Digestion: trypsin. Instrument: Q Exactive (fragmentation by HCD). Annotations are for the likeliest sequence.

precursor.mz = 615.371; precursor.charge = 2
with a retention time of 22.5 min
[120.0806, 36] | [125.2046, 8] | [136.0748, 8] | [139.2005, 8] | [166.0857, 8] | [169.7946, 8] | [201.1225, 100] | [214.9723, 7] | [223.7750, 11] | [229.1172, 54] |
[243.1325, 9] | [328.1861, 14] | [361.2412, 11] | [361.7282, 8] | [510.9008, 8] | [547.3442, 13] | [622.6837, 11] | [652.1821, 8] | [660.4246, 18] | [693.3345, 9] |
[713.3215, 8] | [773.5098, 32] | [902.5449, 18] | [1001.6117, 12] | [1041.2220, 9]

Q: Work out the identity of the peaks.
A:
361.24 → y3
547.34 → y5
660.42 → y6
773.51 → y7
902.54 → y8
1001.61 → y9
229.12 → b2
328.19 → b3
201.12 → a2
243.13 → internal EI

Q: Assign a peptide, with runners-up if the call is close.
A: DIVEILSVTLK, firm, 99%